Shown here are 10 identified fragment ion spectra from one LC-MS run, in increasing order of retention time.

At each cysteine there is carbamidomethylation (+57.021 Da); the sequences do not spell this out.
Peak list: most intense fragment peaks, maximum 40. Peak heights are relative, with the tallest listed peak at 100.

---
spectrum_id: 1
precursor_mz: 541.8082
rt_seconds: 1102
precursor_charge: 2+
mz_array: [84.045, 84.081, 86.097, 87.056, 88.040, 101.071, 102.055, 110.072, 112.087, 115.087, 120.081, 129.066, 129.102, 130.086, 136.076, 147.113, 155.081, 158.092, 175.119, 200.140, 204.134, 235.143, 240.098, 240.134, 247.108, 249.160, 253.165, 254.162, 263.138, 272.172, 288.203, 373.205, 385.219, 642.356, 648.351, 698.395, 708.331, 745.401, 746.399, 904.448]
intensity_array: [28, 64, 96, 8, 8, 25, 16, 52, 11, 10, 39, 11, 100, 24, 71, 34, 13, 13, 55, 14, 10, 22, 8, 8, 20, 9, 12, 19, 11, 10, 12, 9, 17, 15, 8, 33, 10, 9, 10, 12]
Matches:
#1 LRDPAQQVR (prob. 0.90)
Source protein: Condensin complex subunit 1 (NCAPD2, Q15021)
Identified fragments: 84.045 = Imm-Q-NH3, 86.097 = Imm-L/I, 88.040 = Imm-D, 101.071 = Imm-Q, 112.087 = Imm-R-NH3, 158.092 = y1-NH3, 175.119 = y1, 253.165 = b2-NH3, 385.219 = b3, 698.395 = y6

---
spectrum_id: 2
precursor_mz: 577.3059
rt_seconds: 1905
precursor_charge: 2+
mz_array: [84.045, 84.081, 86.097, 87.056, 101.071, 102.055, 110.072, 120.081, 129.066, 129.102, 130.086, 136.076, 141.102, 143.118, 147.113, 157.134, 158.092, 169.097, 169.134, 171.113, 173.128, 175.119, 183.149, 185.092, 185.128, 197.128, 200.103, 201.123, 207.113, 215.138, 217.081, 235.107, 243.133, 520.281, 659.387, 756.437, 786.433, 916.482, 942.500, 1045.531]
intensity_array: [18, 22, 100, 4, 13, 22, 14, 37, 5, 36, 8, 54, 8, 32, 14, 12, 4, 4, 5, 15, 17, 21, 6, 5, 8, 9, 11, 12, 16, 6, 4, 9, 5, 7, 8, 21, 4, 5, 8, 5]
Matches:
#1 AYYPSIVANR (prob. 0.90)
Source protein: Multidrug resistance-associated protein 1 (ABCC1, P33527)
Identified fragments: 86.097 = Imm-L/I, 87.056 = Imm-N, 136.076 = Imm-Y, 158.092 = y1-NH3, 175.119 = y1, 207.113 = a2, 235.107 = b2, 659.387 = y6, 756.437 = y7

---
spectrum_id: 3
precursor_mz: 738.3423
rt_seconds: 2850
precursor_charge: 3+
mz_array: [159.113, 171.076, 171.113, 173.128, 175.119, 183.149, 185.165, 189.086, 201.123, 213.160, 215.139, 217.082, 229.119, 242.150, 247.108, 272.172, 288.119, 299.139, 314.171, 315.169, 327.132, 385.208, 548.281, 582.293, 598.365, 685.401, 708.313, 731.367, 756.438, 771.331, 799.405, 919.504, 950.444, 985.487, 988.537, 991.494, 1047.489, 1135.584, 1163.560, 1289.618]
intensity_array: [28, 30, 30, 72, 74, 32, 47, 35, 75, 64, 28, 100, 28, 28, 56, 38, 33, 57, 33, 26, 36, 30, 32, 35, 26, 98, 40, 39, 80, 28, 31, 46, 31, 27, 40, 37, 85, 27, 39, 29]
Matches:
#1 TDAFSQHHLEPLECPFER (prob. 0.90)
Source protein: Paired box protein Pax-8 (PAX8, Q06710)
Identified fragments: 175.119 = y1, 189.086 = a2, 217.082 = b2, 288.119 = b3, 548.281 = y4, 708.313 = y5, 950.444 = y7, 1047.489 = y8, 1289.618 = y10

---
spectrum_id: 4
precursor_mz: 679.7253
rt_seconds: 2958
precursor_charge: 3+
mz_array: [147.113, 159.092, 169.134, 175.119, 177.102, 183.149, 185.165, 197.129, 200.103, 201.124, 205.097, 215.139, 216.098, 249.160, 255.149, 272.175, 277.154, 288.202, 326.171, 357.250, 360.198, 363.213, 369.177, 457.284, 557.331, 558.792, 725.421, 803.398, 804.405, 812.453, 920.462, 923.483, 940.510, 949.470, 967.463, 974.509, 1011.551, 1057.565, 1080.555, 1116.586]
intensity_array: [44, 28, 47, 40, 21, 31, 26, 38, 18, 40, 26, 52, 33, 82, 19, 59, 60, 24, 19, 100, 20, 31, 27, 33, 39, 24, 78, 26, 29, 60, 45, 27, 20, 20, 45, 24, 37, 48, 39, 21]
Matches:
#1 KVSEIKDILAQSPAAEPLK (prob. 0.90)
Source protein: Laminin subunit beta-1 (LAMB1, P07942)
Identified fragments: 147.113 = y1, 357.250 = y3, 363.213 = y7 2+, 369.177 = internal-PAAE, 557.331 = b5, 725.421 = y7, 812.453 = y8, 923.483 = y9-NH3, 940.510 = y9, 1011.551 = y10

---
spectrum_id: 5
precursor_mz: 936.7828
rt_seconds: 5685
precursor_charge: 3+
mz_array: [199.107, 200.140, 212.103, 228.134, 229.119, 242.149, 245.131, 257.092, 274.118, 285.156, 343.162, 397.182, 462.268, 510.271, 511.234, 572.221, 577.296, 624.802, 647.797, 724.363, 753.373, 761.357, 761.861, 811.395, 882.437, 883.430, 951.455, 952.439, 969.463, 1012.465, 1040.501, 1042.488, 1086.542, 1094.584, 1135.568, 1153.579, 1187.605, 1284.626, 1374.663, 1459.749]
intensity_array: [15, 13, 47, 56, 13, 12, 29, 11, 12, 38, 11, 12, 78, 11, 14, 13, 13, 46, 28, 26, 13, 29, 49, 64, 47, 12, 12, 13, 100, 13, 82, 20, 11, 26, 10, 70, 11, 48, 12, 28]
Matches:
#1 WSPTGPATSNPNSNIMLASASFDSTVR (prob. 0.90)
Source protein: F-box-like/WD repeat-containing protein TBL1X (TBL1X, O60907)
Identified fragments: 199.107 = internal-PT, 200.140 = internal-NI-CO, 212.103 = internal-NP, 228.134 = internal-NI, 245.131 = internal-IM, 274.118 = b2, 343.162 = internal-SPTG, 462.268 = y4, 511.234 = b5-H2O, 577.296 = y5, 724.363 = y6, 811.395 = y7, 882.437 = y8, 951.455 = y9-H2O, 952.439 = y9-NH3, 969.463 = y9, 1040.501 = y10, 1135.568 = y11-H2O, 1153.579 = y11, 1284.626 = y12

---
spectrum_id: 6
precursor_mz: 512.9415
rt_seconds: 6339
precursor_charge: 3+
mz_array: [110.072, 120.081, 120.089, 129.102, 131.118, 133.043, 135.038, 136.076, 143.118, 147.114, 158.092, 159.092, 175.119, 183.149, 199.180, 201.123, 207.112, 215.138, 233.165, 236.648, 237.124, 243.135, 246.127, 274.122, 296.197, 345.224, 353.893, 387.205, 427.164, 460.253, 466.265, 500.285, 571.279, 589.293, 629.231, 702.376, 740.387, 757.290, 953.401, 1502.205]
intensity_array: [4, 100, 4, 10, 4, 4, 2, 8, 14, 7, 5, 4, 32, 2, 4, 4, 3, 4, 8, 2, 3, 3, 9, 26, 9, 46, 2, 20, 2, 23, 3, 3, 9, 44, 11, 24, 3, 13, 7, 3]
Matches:
#1 LCLISTFLEDGIR (prob. 0.99)
Source protein: Surfeit locus protein 4 (SURF4, O15260)
Identified fragments: 120.081 = Imm-F, 133.043 = Imm-C(cam), 158.092 = y1-NH3, 175.119 = y1, 201.123 = internal-IS, 215.138 = internal-LE-CO, 243.135 = internal-LE, 246.127 = a2, 274.122 = b2, 345.224 = y3, 387.205 = b3, 460.253 = y4, 500.285 = b4, 571.279 = y5-H2O, 589.293 = y5, 702.376 = y6

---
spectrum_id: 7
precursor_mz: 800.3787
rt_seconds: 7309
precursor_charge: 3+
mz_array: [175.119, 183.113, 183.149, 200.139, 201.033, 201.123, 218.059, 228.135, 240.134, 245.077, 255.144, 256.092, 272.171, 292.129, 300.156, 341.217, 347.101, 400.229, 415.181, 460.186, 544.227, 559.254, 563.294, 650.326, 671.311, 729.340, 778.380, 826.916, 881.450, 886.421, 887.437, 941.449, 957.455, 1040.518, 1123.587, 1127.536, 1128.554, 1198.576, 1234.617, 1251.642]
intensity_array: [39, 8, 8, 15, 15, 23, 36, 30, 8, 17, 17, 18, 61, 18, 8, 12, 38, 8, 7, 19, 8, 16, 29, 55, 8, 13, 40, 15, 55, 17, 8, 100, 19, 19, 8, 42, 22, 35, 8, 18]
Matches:
#1 GCELVDLADEVASVYQSYQPR (prob. 0.99)
Source protein: Mitochondrial antiviral-signaling protein (MAVS, Q7Z434)
Identified fragments: 175.119 = y1, 218.059 = b2, 245.077 = internal-DE, 255.144 = y2-NH3, 272.171 = y2, 292.129 = internal-YQ, 300.156 = internal-DLA, 347.101 = b3, 400.229 = y3, 415.181 = internal-DLAD, 460.186 = b4, 559.254 = b5, 563.294 = y4, 650.326 = y5, 778.380 = y6, 941.449 = y7, 1040.518 = y8, 1127.536 = y9, 1198.576 = y10

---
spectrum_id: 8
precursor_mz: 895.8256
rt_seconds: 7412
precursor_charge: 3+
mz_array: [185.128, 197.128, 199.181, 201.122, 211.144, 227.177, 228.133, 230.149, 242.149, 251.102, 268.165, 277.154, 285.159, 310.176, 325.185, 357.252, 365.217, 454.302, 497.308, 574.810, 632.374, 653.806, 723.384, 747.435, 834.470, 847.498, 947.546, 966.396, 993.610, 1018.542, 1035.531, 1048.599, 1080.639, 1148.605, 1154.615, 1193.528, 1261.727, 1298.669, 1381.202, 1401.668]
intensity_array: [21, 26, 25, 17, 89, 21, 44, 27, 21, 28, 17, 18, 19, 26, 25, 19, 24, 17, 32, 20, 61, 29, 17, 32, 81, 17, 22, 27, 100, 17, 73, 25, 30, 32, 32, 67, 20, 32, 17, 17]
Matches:
#1 IPPVAEAGWNLYIVNTISPVQLYK (prob. 0.90)
Source protein: BLOC-2 complex member HPS3 (HPS3, Q969F9)
Identified fragments: 211.144 = b2, 268.165 = internal-PVA, 310.176 = y2, 325.185 = internal-PVQ, 365.217 = internal-PPVA, 747.435 = y6, 834.470 = y7, 947.546 = y8, 1035.531 = b10, 1048.599 = y9, 1148.605 = b11, 1261.727 = y11

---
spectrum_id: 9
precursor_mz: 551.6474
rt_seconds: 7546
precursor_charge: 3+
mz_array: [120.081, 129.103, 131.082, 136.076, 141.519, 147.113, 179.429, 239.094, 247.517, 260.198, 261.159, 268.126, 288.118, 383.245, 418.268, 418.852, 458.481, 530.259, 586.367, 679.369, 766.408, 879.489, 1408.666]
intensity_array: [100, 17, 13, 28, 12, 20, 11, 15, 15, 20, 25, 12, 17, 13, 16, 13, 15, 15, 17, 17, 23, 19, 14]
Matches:
#1 SEALFLLLSNFTGLK (prob. 0.99)
Source protein: Prolyl 3-hydroxylase OGFOD1 (OGFOD1, Q8N543)
Identified fragments: 120.081 = Imm-F, 129.103 = y1-H2O, 147.113 = y1, 260.198 = y2, 261.159 = internal-LF, 288.118 = b3, 418.268 = y4, 530.259 = b5-H2O, 679.369 = y6, 766.408 = y7, 879.489 = y8

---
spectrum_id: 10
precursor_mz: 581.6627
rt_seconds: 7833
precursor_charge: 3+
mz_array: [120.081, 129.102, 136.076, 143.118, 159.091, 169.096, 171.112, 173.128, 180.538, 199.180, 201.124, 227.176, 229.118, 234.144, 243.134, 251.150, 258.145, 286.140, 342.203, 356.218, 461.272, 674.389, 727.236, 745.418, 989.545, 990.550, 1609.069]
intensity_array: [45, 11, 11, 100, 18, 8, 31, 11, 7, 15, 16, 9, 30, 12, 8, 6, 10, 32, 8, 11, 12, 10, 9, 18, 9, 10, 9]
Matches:
#1 GIDIIIEMLANVNLSK (prob. 0.90)
Source protein: Quinone oxidoreductase (CRYZ, Q08257)
Identified fragments: 129.102 = y1-H2O, 143.118 = a2, 171.112 = b2, 173.128 = internal-LS-CO, 199.180 = internal-II-CO, 201.124 = internal-LS, 227.176 = internal-II, 229.118 = internal-ID, 234.144 = y2, 243.134 = internal-IE, 258.145 = a3, 286.140 = b3, 342.203 = internal-IDI, 356.218 = internal-IIE, 461.272 = y4, 674.389 = y6, 745.418 = y7, 989.545 = y9, 990.550 = y9 M+1

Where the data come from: This one is from Homo sapiens. Experimental condition: strain: SW1710; material: cultured cells; genotype: empty vector control; health: urothelial carcinoma; medium: DMEM GlutaMAX with 10% fetal calf serum. Digestion: trypsin. Mass spectrometer: Q Exactive. Fragmentation method: HCD.